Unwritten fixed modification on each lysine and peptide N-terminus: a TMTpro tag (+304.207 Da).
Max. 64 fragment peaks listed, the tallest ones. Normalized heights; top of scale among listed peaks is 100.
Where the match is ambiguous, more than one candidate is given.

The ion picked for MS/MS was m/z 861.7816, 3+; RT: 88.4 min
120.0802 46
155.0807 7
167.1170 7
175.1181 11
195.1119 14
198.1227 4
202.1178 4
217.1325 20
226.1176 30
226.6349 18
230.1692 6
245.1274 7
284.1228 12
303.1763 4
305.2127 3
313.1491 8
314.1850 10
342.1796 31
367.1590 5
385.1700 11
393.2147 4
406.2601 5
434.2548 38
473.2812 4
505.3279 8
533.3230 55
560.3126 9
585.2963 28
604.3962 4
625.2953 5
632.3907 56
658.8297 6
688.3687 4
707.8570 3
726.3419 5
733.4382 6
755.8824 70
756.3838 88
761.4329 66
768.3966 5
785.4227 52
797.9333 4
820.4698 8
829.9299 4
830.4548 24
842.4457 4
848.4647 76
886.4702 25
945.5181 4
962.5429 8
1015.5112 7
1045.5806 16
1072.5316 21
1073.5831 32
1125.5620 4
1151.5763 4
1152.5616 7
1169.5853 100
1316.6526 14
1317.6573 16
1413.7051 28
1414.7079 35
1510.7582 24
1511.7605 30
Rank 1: EVVESPQPPFPGETPQSGLQR - 0.99
Mods: only the fixed ones; Molecular formula: C108[13C]7H180N28[15N]2O37; Calculated mass: 2582.3301 Da; Matched intensity: 94%; Bond coverage: 19 of 20; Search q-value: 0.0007; Protein match: SH3 and cysteine-rich domain-containing protein 3 (Stac3, Q8BZ71); Protein positions: 5-25; Protein's organism: Mus musculus; Neutral mass: 2582.323 Da
Peak annotations:
1169.59 y11
756.38 y14++ 13C
848.46 b5
755.88 y14++
761.43 b4
632.39 b3
533.32 b2
785.42 y7
120.08 imm. F
434.25 b1
1414.71 y13 13C
1073.58 b7
342.18 internal-PPF
1511.76 y14 13C
226.12 internal-PQ
1413.71 y13
585.30 y11++
886.47 y8
830.45 b5-H2O
1510.76 y14
1072.53 y10
217.13 internal-PF-CO
1317.66 y12 13C
1045.58 a7
195.11 internal-PP
1316.65 y12
284.12 internal-PGE
175.12 y1
385.17 internal-PGET
560.31 y5
820.47 a5
505.33 a2
313.15 internal-SPQ
155.08 internal-PG
245.13 internal-PF
1152.56 y11-NH3
167.12 internal-PP-CO
1015.51 y9
733.44 a4
658.83 y12++
768.40 y7-NH3
406.26 a1
625.30 internal-PPFPGE
604.40 a3
198.12 internal-PQ-CO
473.28 y4
1151.58 y11-H2O
945.52 b6
393.21 y7++
303.18 y2
688.37 y6
305.21 whole tag

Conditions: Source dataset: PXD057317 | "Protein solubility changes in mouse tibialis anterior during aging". Sample source (organism): Mus musculus. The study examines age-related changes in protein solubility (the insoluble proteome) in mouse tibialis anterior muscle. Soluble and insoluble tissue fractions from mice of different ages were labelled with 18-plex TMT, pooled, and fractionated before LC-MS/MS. The sample: material: tibialis anterior muscle; fraction: 42. Digestion protease: trypsin. The mass spectrometer used was Orbitrap Exploris 480, with HCD as the fragmentation method.